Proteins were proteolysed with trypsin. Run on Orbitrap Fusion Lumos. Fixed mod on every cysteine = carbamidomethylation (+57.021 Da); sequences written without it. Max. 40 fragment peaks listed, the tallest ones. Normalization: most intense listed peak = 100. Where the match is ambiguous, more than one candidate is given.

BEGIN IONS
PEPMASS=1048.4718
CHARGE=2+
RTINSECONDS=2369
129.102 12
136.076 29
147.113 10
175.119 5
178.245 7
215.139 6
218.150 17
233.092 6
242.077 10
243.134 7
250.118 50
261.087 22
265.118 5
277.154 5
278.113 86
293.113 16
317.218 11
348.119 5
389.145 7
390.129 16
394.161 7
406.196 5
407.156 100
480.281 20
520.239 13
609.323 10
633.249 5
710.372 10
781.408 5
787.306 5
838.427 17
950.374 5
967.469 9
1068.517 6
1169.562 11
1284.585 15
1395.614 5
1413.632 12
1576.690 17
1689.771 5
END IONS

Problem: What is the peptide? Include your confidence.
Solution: NYEIYEDTTEGATEYVAK (prob. 99%)

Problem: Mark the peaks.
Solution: 129.102 -> y1-H2O | 136.076 -> Y immonium | 147.113 -> y1 | 215.139 -> internal EI-CO | 218.150 -> y2 | 243.134 -> internal EI | 250.118 -> a2 | 261.087 -> b2-NH3 | 265.118 -> internal YE-CO | 277.154 -> internal IY | 278.113 -> b2 | 293.113 -> internal YE | 317.218 -> y3 | 389.145 -> b3-H2O | 390.129 -> b3-NH3 | 394.161 -> internal TEY | 406.196 -> internal YEI | 407.156 -> b3 | 480.281 -> y4 | 520.239 -> b4 | 609.323 -> y5 | 710.372 -> y6 | 781.408 -> y7 | 838.427 -> y8 | 967.469 -> y9 | 1068.517 -> y10 | 1169.562 -> y11 | 1284.585 -> y12 | 1395.614 -> y13-H2O | 1413.632 -> y13 | 1576.690 -> y14 | 1689.771 -> y15

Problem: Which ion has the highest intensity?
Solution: m/z 407.156 is identified as b3, representing the first 3 residues (NYE), charge 1+.